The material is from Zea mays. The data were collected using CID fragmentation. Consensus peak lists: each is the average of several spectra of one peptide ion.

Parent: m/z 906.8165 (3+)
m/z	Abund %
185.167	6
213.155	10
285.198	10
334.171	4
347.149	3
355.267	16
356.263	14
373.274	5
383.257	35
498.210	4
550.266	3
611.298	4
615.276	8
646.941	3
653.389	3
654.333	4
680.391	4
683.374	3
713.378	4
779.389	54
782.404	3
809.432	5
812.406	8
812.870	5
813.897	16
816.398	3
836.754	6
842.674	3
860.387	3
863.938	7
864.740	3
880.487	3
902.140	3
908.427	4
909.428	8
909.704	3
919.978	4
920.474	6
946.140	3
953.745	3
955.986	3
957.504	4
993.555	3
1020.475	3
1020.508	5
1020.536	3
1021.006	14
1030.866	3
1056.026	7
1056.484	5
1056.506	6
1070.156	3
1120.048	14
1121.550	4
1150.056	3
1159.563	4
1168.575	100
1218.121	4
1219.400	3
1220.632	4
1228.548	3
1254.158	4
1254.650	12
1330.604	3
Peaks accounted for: 185.167 is a(2); 213.155 is b(2); 355.267 is y(3)-18; 373.274 is y(3); 383.257 is b(4); 498.210 is internal PEAEA; 611.298 is internal PEAEAL; 680.391 is b(7); 809.432 is b(8); 812.406 is y(22)^3+; 813.897 is y(14)^2+; 880.487 is b(9); 919.978 is y(16)^2+; 920.474 is y(16)^2+ isotope; 993.555 is b(10); 1056.506 is y(8)-18; 1120.048 is y(20)^2+; 1159.563 is y(21)-18^2+; 1168.575 is y(21)^2+; 1218.121 is y(22)^2+
Call: VLAVPEAEALVPAPSAERDEWDILK
Estimated probability: 0.90
Mods: none
Calculated mass: 2717.4276 Da
Bonds covered: 10 of 24
Order not fixed by the main ion series: V1-L2, E6-A7, P12-D22, I23-K25